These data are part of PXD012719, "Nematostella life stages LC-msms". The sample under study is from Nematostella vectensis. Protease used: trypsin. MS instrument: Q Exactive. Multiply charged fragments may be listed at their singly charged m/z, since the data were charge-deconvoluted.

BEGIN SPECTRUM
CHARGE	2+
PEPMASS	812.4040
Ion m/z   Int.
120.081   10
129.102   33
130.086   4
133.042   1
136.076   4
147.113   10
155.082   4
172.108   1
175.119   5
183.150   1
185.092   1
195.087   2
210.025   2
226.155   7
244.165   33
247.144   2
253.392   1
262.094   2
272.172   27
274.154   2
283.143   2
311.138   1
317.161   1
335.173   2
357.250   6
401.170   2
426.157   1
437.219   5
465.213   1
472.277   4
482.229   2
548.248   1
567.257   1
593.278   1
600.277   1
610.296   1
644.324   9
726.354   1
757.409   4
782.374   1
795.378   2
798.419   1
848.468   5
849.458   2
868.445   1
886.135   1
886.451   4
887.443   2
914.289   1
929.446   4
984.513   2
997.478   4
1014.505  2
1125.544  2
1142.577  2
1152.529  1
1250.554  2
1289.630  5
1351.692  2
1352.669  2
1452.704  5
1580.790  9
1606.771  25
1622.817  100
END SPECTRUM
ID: (carb)-KYFQQEIGDDLPK
Posterior probability: 0.90
Formula: C73H110N18O24
Theoretical neutral mass: 1622.7940 Da
Mass error: -0.4 ppm
Intensity explained: 42%
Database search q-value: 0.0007
Protein match: phosphoenolpyruvate carboxykinase (GTP) (NEMVEDRAFT_v1g166171, A7S417)
Position in protein: 598-610
Species: Nematostella vectensis
Measured neutral mass: 1622.793 Da
Residues the ladder does not order: G8-D9
Interpreted peaks:
* 147.113 = y(1)
* 244.165 = y(2)
* 357.250 = y(3)
* 472.277 = y(4)
* 644.324 = y(6)
* 757.409 = y(7)
* 886.451 = y(8)
* 1014.505 = y(9)
* 1142.577 = y(10)
* 1289.630 = y(11)
* 1452.704 = y(12)
* 172.108 = b(1)
* 335.173 = b(2)
* 610.296 = b(4)
* 1152.529 = b(9)
* 129.102 = y(1)-H2O
* 130.086 = y(1)-NH3
* 226.155 = y(2)-H2O
* 868.445 = y(8)-H2O
* 997.478 = y(9)-NH3
* 1125.544 = y(10)-NH3
* 317.161 = b(2)-H2O
* 465.213 = b(3)-NH3
* 593.278 = b(4)-NH3
* 482.229 = b(7)-NH3^2
* 401.170 = internal IGDD
* 567.257 = internal YFQQ
* 120.081 = immonium F
* 136.076 = immonium Y